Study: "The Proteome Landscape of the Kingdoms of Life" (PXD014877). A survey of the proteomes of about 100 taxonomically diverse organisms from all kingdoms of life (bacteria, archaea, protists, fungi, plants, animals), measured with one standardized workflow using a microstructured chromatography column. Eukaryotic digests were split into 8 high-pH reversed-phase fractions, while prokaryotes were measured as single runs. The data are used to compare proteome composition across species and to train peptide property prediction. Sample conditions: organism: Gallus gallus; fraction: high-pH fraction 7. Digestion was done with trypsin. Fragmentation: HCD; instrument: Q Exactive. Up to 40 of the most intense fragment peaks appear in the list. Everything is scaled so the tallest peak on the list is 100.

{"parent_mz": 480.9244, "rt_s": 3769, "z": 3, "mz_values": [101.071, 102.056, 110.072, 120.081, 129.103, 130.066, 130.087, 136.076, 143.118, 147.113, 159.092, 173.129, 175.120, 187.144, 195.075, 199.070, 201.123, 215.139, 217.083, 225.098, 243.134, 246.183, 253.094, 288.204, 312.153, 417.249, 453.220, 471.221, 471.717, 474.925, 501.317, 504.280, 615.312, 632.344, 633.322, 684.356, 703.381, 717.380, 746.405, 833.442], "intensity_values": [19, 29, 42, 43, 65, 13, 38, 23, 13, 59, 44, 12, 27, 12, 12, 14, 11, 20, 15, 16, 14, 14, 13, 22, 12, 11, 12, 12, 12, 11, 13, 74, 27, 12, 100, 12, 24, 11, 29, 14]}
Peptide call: SNK[Carbamidomethyl]HTLAEAWVK
ID confidence: 25%
Other candidates: SNKH[Carbamidomethyl]TLAEAWVK 15%; something unlisted 60%
Localization is not certain.
Fragment ions for the leading candidate: 102.056 -> imm(E); 110.072 -> imm(H); 129.103 -> y(1)-H2O; 130.087 -> y(1)-NH3; 147.113 -> y(1); 159.092 -> imm(W); 246.183 -> y(2); 474.925 -> precursor-H2O+++; 615.312 -> y(5)-NH3; 632.344 -> y(5); 703.381 -> y(6)